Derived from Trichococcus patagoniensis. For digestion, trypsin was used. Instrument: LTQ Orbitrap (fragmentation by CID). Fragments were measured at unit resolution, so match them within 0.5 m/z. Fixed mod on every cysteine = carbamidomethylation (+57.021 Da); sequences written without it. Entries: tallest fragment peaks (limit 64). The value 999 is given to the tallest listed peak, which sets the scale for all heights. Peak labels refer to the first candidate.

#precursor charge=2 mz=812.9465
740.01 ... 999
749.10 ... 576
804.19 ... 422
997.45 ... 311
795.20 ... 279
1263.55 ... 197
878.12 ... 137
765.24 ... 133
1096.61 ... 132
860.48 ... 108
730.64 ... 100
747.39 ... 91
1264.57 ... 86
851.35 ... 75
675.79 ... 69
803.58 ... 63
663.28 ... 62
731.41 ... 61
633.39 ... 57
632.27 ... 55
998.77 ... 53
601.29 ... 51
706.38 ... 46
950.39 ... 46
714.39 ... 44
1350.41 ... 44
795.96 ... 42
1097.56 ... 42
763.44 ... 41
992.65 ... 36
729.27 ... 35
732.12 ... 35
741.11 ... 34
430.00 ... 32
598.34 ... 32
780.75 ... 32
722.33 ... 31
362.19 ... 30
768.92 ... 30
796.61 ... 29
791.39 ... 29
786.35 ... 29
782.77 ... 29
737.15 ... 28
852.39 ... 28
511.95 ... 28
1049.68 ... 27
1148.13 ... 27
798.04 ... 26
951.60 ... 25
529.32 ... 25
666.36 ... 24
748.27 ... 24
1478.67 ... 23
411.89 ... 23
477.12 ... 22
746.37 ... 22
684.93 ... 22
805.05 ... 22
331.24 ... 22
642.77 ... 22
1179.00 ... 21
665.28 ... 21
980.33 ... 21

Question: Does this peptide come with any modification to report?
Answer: The answer is no.

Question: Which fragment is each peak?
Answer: 362.19 y3+ +SKK, 477.12 y4+ +D, 633.39 y5+ +R, 747.39 y6+ +N, 860.48 y7+ +I, 997.45 y8+ +H, 1096.61 y9+ +V, 598.34 y10++ +V, 706.38 y12++ +SE, 763.44 y13++ +N, 430.00 b4+, 529.32 b5+ +V, 765.24 b7+ +VH, 992.65 b9+ +IN, 1263.55 b11+ +RD, 1478.67 b13+ +SK, 740.01 b13++, 729.27 y6-H2O+, 804.19 precursor-H2O++, 1097.56 y9+ 13C, 1264.57 b11+ 13C

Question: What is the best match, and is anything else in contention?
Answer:
1. VNSEVVHINRDSKK - firm, 99%